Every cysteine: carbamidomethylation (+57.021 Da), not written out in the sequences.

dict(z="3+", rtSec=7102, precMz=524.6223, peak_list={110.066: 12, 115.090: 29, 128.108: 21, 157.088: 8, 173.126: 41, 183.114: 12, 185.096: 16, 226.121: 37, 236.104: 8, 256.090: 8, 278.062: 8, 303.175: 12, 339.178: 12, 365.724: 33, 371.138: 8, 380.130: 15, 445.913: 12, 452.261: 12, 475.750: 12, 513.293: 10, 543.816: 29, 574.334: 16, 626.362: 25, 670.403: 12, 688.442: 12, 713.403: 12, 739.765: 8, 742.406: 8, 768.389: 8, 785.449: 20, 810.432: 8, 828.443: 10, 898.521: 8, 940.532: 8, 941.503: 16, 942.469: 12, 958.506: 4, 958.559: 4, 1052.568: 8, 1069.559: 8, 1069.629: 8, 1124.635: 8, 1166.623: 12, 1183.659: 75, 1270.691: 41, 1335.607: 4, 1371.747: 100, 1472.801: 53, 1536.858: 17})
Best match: VTTSPQLDSLARQR
Confidence: 0.99
Other candidates: none
Modifications: none
Share of listed intensity explained: 63%
Neutral mass: 1570.845 Da
Fragment matches:
303.175 → y2
365.724 → y6++
958.559 → y8
543.816 → y9++
1183.659 → y10
1270.691 → y11
1371.747 → y12
1472.801 → y13
513.293 → y4-NH3
626.362 → y5-NH3
713.403 → y6-NH3
828.443 → y7-NH3
940.532 → y8-H2O
941.503 → y8-NH3
1069.559 → y9-NH3
1166.623 → y10-NH3
183.114 → b2-H2O
173.126 → a2
185.096 → internal SP
226.121 → internal PQ

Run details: The peptides come from proteins digested with trypsin. The instrument used was TripleTOF 5600.